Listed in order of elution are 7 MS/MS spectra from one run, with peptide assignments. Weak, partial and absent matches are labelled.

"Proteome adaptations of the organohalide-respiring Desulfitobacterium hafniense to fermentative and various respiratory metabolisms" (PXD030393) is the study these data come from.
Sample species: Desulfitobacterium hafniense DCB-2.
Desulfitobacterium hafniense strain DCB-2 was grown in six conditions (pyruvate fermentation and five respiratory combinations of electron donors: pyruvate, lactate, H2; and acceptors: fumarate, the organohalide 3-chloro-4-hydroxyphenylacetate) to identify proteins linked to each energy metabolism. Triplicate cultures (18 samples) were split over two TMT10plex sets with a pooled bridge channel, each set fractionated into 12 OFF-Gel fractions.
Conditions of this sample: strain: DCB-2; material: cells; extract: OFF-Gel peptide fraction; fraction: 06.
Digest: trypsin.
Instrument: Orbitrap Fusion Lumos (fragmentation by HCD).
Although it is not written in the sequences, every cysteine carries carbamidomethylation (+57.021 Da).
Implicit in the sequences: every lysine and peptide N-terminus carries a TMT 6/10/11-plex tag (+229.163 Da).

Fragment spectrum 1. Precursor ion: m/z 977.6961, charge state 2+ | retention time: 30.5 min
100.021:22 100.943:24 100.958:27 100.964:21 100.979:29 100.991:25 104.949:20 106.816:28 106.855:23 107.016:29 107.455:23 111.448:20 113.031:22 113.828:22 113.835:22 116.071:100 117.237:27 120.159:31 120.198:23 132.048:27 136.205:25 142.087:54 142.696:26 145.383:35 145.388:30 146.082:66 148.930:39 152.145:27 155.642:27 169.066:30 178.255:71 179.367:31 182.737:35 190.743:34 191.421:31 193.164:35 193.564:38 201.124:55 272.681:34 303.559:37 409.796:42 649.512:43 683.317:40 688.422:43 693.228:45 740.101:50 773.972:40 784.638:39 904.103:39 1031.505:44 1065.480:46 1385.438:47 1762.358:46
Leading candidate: no confident match

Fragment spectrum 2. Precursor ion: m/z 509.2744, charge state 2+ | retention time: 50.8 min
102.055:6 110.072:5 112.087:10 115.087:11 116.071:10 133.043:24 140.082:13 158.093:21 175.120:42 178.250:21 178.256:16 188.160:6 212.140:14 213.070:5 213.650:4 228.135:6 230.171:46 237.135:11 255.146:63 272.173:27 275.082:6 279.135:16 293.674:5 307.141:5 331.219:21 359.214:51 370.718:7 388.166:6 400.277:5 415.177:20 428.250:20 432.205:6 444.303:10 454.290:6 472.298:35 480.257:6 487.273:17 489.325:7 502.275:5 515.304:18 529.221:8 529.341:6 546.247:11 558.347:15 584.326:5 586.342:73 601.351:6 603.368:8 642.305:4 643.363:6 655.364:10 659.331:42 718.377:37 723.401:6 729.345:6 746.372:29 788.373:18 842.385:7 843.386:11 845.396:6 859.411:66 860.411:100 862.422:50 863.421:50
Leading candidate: TTGPCPR 0.45
Labelled peaks: 175.120 -> y1; 272.173 -> y2; 432.205 -> y3; 331.219 -> b1; 586.342 -> b4; 746.372 -> b5; 158.093 -> y1-NH3; 255.146 -> y2-NH3; 415.177 -> y3-NH3; 558.347 -> a4; 718.377 -> a5; 112.087 -> R-NH3 immonium; 133.043 -> C(cam) immonium; 230.171 -> intact tag

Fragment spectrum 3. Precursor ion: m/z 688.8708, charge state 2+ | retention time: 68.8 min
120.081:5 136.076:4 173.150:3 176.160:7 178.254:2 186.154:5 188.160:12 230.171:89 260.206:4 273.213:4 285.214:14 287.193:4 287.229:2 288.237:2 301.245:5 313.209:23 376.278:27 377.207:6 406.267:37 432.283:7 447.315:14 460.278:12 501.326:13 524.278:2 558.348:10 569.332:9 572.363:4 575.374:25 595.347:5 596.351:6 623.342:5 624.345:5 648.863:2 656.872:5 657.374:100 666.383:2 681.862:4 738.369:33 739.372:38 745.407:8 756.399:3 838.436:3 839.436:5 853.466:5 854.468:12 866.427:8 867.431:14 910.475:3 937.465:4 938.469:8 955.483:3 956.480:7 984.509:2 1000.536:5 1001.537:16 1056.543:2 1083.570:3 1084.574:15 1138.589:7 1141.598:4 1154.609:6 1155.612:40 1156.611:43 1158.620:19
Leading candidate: M(+15.99)FYDQAK 0.75
Labelled peaks: 376.278 -> y1; 447.315 -> y2; 575.374 -> y3; 853.466 -> y5; 1000.536 -> y6; 377.207 -> b1; 524.278 -> b2; 558.348 -> y3-NH3; 460.278 -> b2-CH4SO; 623.342 -> b3-CH4SO; 738.369 -> b4-CH4SO; 866.427 -> b5-CH4SO; 937.465 -> b6-CH4SO; 656.872 -> precursor-CH4SO++; 120.081 -> F immonium; 136.076 -> Y immonium; 230.171 -> intact tag

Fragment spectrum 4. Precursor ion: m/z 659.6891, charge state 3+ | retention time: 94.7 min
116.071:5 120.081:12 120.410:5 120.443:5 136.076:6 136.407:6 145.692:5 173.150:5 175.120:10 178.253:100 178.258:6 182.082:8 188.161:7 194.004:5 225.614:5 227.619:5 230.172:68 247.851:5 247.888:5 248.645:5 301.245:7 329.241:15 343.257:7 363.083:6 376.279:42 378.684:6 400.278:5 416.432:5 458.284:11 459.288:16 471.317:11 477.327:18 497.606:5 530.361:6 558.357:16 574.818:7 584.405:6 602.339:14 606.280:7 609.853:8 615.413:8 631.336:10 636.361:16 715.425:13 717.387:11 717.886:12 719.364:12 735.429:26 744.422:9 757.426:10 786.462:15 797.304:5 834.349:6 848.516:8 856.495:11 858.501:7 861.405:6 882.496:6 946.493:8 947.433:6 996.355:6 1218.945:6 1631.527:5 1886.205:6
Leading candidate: VESGLAAM(+15.99)QTLAQAWR 0.90
Mods: oxidation on M8; Protein: UDP-N-acetylmuramoyl-tripeptide--D-alanyl-D-alanine ligase (murF, B8FT60); Position in protein: 88-103
Labelled peaks: 175.120 -> y1; 631.336 -> y5; 744.422 -> y6; 329.241 -> b1; 458.284 -> b2; 602.339 -> b4; 715.425 -> b5; 786.462 -> b6; 301.245 -> a1; 230.172 -> intact tag

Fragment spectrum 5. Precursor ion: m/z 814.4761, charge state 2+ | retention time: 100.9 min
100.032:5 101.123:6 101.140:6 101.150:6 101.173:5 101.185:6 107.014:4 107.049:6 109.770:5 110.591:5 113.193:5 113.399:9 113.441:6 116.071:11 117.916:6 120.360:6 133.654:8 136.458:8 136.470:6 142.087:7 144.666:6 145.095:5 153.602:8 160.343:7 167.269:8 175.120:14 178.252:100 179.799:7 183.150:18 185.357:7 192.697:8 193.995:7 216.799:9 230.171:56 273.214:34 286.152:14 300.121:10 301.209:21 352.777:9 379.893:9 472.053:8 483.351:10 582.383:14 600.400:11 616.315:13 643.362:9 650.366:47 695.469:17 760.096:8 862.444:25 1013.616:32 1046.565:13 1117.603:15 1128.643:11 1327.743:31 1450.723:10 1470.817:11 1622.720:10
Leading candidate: APIALAPDSFIQR 0.95
Mods: only the fixed ones; Protein: Pseudouridine synthase (Dhaf_2390, B8FTI5); Position in protein: 187-199
Labelled peaks: 175.120 -> y1; 650.366 -> y5; 862.444 -> y7; 1046.565 -> y9; 1117.603 -> y10; 1327.743 -> y12; 301.209 -> b1; 582.383 -> b4; 695.469 -> b5; 286.152 -> y2-NH3; 273.214 -> a1; 483.351 -> a3; 300.121 -> internal PDS; 230.171 -> intact tag

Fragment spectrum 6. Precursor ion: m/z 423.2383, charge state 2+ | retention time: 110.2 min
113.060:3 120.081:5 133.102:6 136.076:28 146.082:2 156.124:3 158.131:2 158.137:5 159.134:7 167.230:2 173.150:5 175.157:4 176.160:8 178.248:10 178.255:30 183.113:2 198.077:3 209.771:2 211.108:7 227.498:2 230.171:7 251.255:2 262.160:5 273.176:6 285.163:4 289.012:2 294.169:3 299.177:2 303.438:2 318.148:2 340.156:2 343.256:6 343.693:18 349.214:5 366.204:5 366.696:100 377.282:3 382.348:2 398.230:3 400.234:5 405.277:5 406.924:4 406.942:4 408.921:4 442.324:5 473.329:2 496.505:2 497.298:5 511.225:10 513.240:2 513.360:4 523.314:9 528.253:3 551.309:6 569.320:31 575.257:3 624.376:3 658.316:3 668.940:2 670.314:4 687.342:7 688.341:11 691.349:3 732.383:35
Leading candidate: unidentified

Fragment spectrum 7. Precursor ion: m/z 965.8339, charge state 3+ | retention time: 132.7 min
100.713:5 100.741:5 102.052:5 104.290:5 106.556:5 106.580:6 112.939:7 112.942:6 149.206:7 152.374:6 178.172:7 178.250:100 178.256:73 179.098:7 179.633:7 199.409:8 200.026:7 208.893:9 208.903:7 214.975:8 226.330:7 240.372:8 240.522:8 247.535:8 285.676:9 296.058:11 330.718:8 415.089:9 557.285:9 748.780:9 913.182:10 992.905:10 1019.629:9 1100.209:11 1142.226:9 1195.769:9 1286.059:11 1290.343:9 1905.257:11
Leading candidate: no reliable match